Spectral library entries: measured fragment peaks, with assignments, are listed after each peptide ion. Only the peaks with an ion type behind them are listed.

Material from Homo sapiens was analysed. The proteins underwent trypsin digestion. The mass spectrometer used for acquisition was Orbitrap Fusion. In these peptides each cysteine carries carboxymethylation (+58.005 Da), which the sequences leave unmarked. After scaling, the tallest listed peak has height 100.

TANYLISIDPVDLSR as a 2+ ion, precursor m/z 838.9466
m/z=136.076 intensity=13.4 label=imm(Y)
m/z=173.093 intensity=7.3 label=b2
m/z=175.119 intensity=12.2 label=y1
m/z=250.120 intensity=6.6 label=internal NY-CO
m/z=278.115 intensity=8.4 label=internal NY
m/z=287.136 intensity=30.0 label=b3
m/z=375.238 intensity=11.5 label=y3
m/z=391.198 intensity=13.2 label=internal NYL
m/z=422.207 intensity=12.5 label=a4
m/z=450.200 intensity=11.4 label=b4
m/z=490.268 intensity=7.2 label=y4
m/z=535.290 intensity=8.5 label=a5
m/z=546.262 intensity=12.6 label=b5-NH3
m/z=563.286 intensity=21.9 label=b5
m/z=686.387 intensity=100.0 label=y6
m/z=801.414 intensity=24.0 label=y7
m/z=914.503 intensity=16.0 label=y8
m/z=1001.534 intensity=84.6 label=y9
m/z=1114.618 intensity=57.1 label=y10
m/z=1227.697 intensity=10.8 label=y11
Match confidence: 0.99

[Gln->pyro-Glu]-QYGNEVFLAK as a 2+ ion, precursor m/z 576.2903
m/z=120.081 intensity=25.9 label=imm(F)
m/z=129.102 intensity=39.4 label=y1-H2O
m/z=130.086 intensity=25.9 label=y1-NH3
m/z=136.076 intensity=40.1 label=imm(Y)
m/z=147.113 intensity=50.8 label=y1
m/z=172.072 intensity=22.5 label=internal GN
m/z=200.140 intensity=16.2 label=y2-H2O
m/z=201.124 intensity=8.0 label=y2-NH3
m/z=218.150 intensity=89.6 label=y2
m/z=229.118 intensity=4.9 label=internal EV
m/z=233.165 intensity=6.7 label=internal FL-CO
m/z=244.093 intensity=7.8 label=internal NE
m/z=247.108 intensity=77.5 label=a2
m/z=247.144 intensity=11.7 label=internal VF
m/z=261.160 intensity=10.5 label=internal FL
m/z=275.104 intensity=45.5 label=b2
m/z=301.117 intensity=10.2 label=internal GNE
m/z=331.236 intensity=58.1 label=y3
m/z=332.127 intensity=6.3 label=b3
m/z=332.199 intensity=7.3 label=internal FLA
m/z=360.229 intensity=7.9 label=internal VFL
m/z=376.188 intensity=6.1 label=internal EVF
m/z=418.173 intensity=12.2 label=a4
m/z=446.170 intensity=15.9 label=b4
m/z=478.305 intensity=100.0 label=y4
m/z=558.186 intensity=14.0 label=b5-NH3
m/z=567.294 intensity=5.9 label=prec-H2O(2+)
m/z=657.260 intensity=13.4 label=b6-NH3
m/z=674.283 intensity=10.9 label=b6
m/z=688.405 intensity=16.8 label=y6-H2O
m/z=706.416 intensity=44.1 label=y6
m/z=820.462 intensity=9.6 label=y7
m/z=860.454 intensity=21.6 label=y8-NH3
m/z=877.486 intensity=12.3 label=y8
Match confidence: 0.99

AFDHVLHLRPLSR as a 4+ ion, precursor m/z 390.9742
m/z=110.071 intensity=47.2 label=imm(H)
m/z=112.088 intensity=4.1 label=imm(R-NH3)
m/z=120.081 intensity=100.0 label=imm(F)
m/z=175.119 intensity=17.2 label=y1
m/z=191.118 intensity=24.4 label=a2
m/z=209.140 intensity=16.2 label=internal HV-CO
m/z=211.145 intensity=4.5 label=internal PL
m/z=225.099 intensity=10.0 label=internal DH-CO
m/z=237.136 intensity=8.1 label=internal HV
m/z=251.151 intensity=11.3 label=internal LH
m/z=253.094 intensity=37.6 label=internal DH
m/z=352.163 intensity=7.4 label=internal DHV
m/z=371.241 intensity=12.5 label=y6(2+)
m/z=400.165 intensity=9.5 label=internal FDH
m/z=409.922 intensity=23.9 label=y10(3+)
m/z=431.258 intensity=16.3 label=y7-NH3(2+)
m/z=439.773 intensity=23.2 label=y7(2+)
m/z=448.264 intensity=10.1 label=y11(3+)
m/z=472.292 intensity=25.3 label=y4
m/z=487.803 intensity=7.0 label=y8-NH3(2+)
m/z=496.315 intensity=63.3 label=y8(2+)
m/z=537.336 intensity=7.9 label=y9-NH3(2+)
m/z=545.850 intensity=75.8 label=y9(2+)
m/z=611.362 intensity=6.7 label=y5-NH3
m/z=614.380 intensity=15.9 label=y10(2+)
m/z=671.900 intensity=7.2 label=y11(2+)
m/z=724.449 intensity=18.0 label=y6-NH3
Match confidence: 0.99

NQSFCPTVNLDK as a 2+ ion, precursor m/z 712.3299
m/z=120.081 intensity=16.2 label=imm(F)
m/z=129.102 intensity=12.8 label=y1-H2O
m/z=147.113 intensity=11.9 label=y1
m/z=199.108 intensity=5.3 label=internal PT
m/z=215.114 intensity=4.9 label=a2
m/z=216.099 intensity=4.9 label=internal QS
m/z=226.083 intensity=62.3 label=b2-NH3
m/z=243.109 intensity=66.1 label=b2
m/z=262.141 intensity=13.3 label=y2
m/z=312.131 intensity=32.5 label=b3-H2O
m/z=313.118 intensity=6.4 label=b3-NH3
m/z=330.142 intensity=19.3 label=b3
m/z=375.228 intensity=7.9 label=y3
m/z=412.222 intensity=9.6 label=internal PTVN
m/z=459.198 intensity=7.4 label=b4-H2O
m/z=472.245 intensity=5.6 label=y4-NH3
m/z=489.270 intensity=46.2 label=y4
m/z=525.303 intensity=6.9 label=internal PTVNL
m/z=588.340 intensity=14.6 label=y5
m/z=640.334 intensity=12.6 label=internal PTVNLD
m/z=646.310 intensity=5.4 label=y11-H2O(2+)
m/z=646.808 intensity=6.5 label=y11-H2O(2+)+i
m/z=689.388 intensity=6.5 label=y6
m/z=769.420 intensity=9.0 label=y7-NH3
m/z=786.441 intensity=100.0 label=y7
m/z=929.444 intensity=7.9 label=y8-H2O
m/z=947.458 intensity=60.9 label=y8
m/z=1094.528 intensity=40.3 label=y9
m/z=1181.559 intensity=70.8 label=y10
Match confidence: 0.99